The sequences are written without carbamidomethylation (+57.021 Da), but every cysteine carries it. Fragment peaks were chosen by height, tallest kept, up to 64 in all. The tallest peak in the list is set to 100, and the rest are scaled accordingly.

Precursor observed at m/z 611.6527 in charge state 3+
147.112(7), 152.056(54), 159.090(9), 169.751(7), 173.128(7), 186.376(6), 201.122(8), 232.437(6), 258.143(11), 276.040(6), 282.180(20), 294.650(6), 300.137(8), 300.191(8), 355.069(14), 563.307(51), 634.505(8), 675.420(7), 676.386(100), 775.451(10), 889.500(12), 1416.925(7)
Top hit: ISVMGGEQAANVLSTVQ(+0.98)K
Conf.: 0.85
PTMs: deamidation on Q17
Theoretical neutral mass: 1831.9350 Da
Error: +0.7 ppm
Intensity explained: 63%
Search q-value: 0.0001
From protein: Probable methylcrotonoyl-CoA carboxylase beta chain, mitochondrial (mccc-2, P34385)
Species: Caenorhabditis elegans
Precursor neutral mass: 1831.936 Da
Order not fixed by the main ion series: I1-S2, M4-A10, S14-Q17
Ion assignments: 147.112 is y(1) | 173.128 is a(2) | 201.122 is b(2) | 258.143 is y(2)-H2O | 282.180 is b(3)-H2O | 300.191 is b(3) | 563.307 is y(5) | 676.386 is y(6) | 775.451 is y(7) | 889.500 is y(8)

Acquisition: organism=Caenorhabditis elegans. Digested with trypsin. The measurements were made on Q Exactive. Fragments with a clear isotope pattern were recalculated as singly charged ions.